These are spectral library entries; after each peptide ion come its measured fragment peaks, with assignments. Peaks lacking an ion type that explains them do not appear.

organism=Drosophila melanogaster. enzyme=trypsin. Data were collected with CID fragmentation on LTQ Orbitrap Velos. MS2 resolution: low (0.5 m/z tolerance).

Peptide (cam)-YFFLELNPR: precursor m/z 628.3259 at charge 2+
888.60  100 y7+; 741.50  50 y6+; 340.29  44 a2+; 515.32  42 b3+; 499.41  40 y4+; 368.29  36 b2+; 386.34  22 y3+; 889.57  22 y7+ isotope; 757.42  18 b5+; 272.26  16 y2+;
870.38  14 b6+; 193.15  11 a1+; 516.34  9 b3+ isotope; 497.35  9 b3-H2O+; 742.57  8 y6+ isotope; 500.32  7 y4+ isotope; 1035.59  6 y8+; 984.50  6 b7+; 758.46  6 b5+ isotope
Estimated probability: 85%

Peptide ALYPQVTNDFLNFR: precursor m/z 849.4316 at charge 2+
676.12  100 y11++; 757.62  37 y12++; 1026.46  13 y8+; 1350.72  10 y11+; 1027.45  9 y8+ isotope; 1125.57  7 y9+; 1351.80  7 y11+ isotope; 696.42  5 y5+; 925.48  3 y7+; 672.45  3 b6+;
655.39  3 b6-NH3+; 436.31  3 y3+; 697.48  3 y5+ isotope; 549.38  2 y4+; 811.51  2 y6+; 926.47  2 y7+ isotope; 656.39  1 b6-NH3+ isotope
Estimated probability: 99%

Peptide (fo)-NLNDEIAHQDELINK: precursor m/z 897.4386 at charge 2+
1067.60  100 y9+; 996.55  85 y8+; 1068.62  59 y9+ isotope; 1533.83  52 b13+; 1420.72  42 b12+; 614.38  41 b5+; 1178.56  40 b10+; 616.45  38 y5+; 1534.82  38 b13+ isotope; 1180.73  36 y10+;
997.58  35 y8+ isotope; 859.55  35 y7+; 1421.69  32 b12+ isotope; 596.33  29 b5-H2O+; 1307.60  27 b11+; 727.46  26 b6+; 1308.60  23 b11+ isotope; 731.39  23 y6+; 860.56  23 y7+ isotope; 1063.70  21 b9+;
935.61  21 b8+; 485.32  20 b4+; 467.31  19 b4-H2O+; 1181.75  18 y10+ isotope; 487.40  18 y4+; 1179.54  15 b10+ isotope; 374.33  15 y3+; 841.55  15 y7-H2O+; 1647.93  14 b14+; 1064.61  13 b9+ isotope;
798.49  12 b7+; 728.45  10 b6+ isotope; 1309.74  10 y11+; 617.52  9 y5+ isotope; 615.39  9 b5+ isotope; 1050.60  9 y9-NH3+
Estimated probability: 90%